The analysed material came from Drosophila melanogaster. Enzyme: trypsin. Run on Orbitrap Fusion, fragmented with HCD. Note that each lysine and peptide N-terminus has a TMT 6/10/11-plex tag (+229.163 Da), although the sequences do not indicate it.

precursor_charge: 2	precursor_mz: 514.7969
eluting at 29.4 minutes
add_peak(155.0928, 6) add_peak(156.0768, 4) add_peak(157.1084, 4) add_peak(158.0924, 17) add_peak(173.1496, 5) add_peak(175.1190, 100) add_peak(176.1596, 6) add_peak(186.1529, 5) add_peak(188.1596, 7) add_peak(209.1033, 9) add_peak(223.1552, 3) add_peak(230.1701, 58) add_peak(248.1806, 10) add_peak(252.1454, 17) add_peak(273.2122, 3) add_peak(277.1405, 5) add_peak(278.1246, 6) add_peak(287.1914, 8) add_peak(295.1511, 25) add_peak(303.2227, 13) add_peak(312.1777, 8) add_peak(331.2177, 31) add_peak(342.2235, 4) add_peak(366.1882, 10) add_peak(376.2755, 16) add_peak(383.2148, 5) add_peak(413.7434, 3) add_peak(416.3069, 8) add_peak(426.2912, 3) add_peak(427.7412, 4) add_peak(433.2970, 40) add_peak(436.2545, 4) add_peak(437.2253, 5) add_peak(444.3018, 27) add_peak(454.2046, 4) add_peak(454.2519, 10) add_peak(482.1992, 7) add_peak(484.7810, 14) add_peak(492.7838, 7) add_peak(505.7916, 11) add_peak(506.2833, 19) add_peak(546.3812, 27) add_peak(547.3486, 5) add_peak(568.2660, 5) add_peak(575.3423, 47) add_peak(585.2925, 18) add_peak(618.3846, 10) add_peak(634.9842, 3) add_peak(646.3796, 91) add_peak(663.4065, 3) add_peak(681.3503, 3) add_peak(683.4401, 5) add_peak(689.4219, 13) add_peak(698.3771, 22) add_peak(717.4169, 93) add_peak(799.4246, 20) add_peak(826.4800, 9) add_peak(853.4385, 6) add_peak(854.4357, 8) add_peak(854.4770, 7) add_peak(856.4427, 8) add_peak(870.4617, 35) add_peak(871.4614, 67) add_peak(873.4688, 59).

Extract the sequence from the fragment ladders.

The precursor appears at m/z 514.7969 with charge 2+; its neutral mass is 1027.579 Da.

y ions: C-terminus first, starting mass water plus a proton (19.018):
y1 175.1190: +156.1012 = R
y2 312.1777: +137.0587 = H
y3 383.2148: +71.0371 = A
y4 454.2519: +71.0371 = A
y5 585.2925: +131.0406 = M
y6 698.3771: +113.0846 = L/I
Final y -> MH+: 330.21 = T with the terminal +229.16

b series (read from the N-terminus; start 1.007, a proton):
b1 331.2177: +330.2104 = T with the terminal +229.16
b2 444.3018: +113.0841 = L/I
b3 575.3423: +131.0405 = M
b4 646.3796: +71.0373 = A
b5 717.4169: +71.0373 = A
b6 854.4770: +137.0601 = H
Whole peptide (MH+, less water) minus the last b ion: 156.10 = R

The peptide TIMAAHR is the match, with a theoretical mass of 1027.580 Da. The steps do not tell L from I, so the letters chosen there are not shown by the ladders.

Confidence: confident, 99%
Assigned peaks: [(157.1084, "y1-18"), (158.0924, "y1-17"), (175.1190, "y1"), (209.1033, "int(AH)"), (230.1701, "cleaved tag"), (295.1511, "y2-17"), (303.2227, "a1"), (312.1777, "y2"), (331.2177, "b1"), (366.1882, "y3-17"), (383.2148, "y3"), (416.3069, "a2"), (426.2912, "b2-18"), (427.7412, "b6^2+"), (437.2253, "y4-17"), (444.3018, "b2"), (454.2519, "y4"), (505.7916, "precursor-18^2+"), (506.2833, "precursor-17^2+"), (547.3486, "a3"), (568.2660, "y5-17"), (575.3423, "b3"), (585.2925, "y5"), (618.3846, "a4"), (646.3796, "b4"), (681.3503, "y6-17"), (689.4219, "a5"), (698.3771, "y6"), (717.4169, "b5"), (826.4800, "a6"), (854.4770, "b6")]